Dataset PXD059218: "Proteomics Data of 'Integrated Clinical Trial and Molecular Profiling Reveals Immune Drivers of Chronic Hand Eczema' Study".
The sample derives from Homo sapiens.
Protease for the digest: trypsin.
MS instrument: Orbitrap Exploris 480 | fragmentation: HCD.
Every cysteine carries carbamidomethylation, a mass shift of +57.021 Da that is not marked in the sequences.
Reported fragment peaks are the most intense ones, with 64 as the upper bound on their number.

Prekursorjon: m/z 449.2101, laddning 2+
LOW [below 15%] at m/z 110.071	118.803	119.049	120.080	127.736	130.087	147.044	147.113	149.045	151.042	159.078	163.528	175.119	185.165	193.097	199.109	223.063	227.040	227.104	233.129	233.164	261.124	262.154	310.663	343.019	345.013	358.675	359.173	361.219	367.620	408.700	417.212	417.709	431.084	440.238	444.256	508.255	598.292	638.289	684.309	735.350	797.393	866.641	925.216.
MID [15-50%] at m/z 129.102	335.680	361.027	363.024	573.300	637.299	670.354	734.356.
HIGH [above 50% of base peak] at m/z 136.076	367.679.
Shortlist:
1. YPEM(+15.99)VSR 0.99
PTMs: oxidation on M4; Backbone bonds with an ion: 6 of 6; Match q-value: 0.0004; Protein: Mast cell carboxypeptidase A (CPA3, P15088); Protein positions: 136-142; Observed mass: 896.406 Da
Assigned peaks: {"136.076": "imm(Y)", "175.119": "y1", "199.109": "int PE-CO", "227.104": "int PE", "233.129": "a2", "261.124": "b2", "262.154": "y2", "335.680": "y6-CH4SO++", "358.675": "y6-H2O++", "361.219": "y3", "367.679": "y6++", "417.212": "parent-CH4SO++", "444.256": "y4-CH4SO", "508.255": "y4", "573.300": "y5-CH4SO", "637.299": "y5", "670.354": "y6-CH4SO", "734.356": "y6"}